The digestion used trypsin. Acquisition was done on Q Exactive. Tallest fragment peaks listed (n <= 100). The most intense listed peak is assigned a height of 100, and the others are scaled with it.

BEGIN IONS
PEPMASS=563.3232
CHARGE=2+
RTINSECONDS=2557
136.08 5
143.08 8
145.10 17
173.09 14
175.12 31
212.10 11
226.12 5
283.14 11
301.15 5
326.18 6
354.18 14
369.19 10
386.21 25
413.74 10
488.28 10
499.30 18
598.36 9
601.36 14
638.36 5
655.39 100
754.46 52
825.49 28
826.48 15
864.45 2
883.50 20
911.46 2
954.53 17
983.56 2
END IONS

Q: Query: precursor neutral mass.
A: Using (m/z − 1.00728) × 2, the mass is 1124.632 Da.

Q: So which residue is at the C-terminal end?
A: R = arginine.

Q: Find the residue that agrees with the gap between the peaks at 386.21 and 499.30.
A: The distance between the peaks is 113.09, which fits the residue mass of leucine or isoleucine (L/I), 113.08.

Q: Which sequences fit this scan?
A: AAGTAVGVLPGGR
P(correct): 0.99

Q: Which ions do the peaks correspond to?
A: 143.08 = b2, 145.10 = int(TA-CO), 173.09 = int(TA), 175.12 = y1, 212.10 = int(PGG), 283.14 = b4-H2O, 301.15 = b4, 354.18 = b5-H2O, 369.19 = y4-NH3, 386.21 = y4, 499.30 = y5, 598.36 = y6, 638.36 = y7-NH3, 655.39 = y7, 754.46 = y8, 825.49 = y9, 983.56 = y11

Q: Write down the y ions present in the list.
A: y1, y4, y5, y6, y7, y8, y9 and y11.

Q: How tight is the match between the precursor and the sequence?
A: Calculated m/z: 563.3224; error: +1.5 ppm.

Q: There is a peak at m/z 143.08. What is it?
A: m/z 143.08 represents b2, namely the first 2 residues (AA), charge 1+.

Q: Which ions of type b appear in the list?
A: b2 and b4.